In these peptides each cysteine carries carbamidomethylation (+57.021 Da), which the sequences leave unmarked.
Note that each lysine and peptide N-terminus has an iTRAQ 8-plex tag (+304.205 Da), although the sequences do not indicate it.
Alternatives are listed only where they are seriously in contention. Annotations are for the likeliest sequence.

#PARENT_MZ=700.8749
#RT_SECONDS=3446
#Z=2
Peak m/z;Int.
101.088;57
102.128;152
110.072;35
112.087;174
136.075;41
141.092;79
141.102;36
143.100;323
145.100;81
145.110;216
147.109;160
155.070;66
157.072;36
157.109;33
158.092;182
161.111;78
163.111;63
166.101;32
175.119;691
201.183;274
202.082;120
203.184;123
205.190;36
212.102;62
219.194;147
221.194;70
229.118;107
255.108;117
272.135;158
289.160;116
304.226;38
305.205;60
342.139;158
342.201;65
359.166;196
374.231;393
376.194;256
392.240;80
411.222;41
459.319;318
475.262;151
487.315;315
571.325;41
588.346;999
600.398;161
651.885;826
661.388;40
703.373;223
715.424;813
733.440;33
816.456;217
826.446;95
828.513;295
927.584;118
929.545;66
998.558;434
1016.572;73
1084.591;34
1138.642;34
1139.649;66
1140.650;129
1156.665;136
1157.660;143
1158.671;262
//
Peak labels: immonium R-NH3 112.087; y1-H2O 157.109; y1-NH3 158.092; y1 175.119; int(SN) 202.082; int(LD) 229.118; y2-NH3 272.135; y2 289.160; int(LLD) 342.201; y3-NH3 359.166; y3 376.194; y4 475.262; b2-H3PO4 487.315; y5-NH3 571.325; y5 588.346; b3-H3PO4 600.398; precursor-H3PO4++ 651.885; y6 703.373; b4-H3PO4 715.424; y7 816.456; b5-H3PO4 828.513; b6-H3PO4 927.584; y8 929.545
ID: S[Phospho]LLDLVSNR (very high, 99%)
Mods: phosphorylation on S1; Elemental formula: C50[13C]7H102N16[15N]O21P; Monoisotopic mass: 1399.7379 Da; Neutral mass: 1399.735 Da

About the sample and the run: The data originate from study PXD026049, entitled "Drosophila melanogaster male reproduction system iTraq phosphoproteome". The sample comes from Drosophila melanogaster. The enzyme used for digestion was trypsin. Fragmentation: HCD; instrument: Q Exactive HF.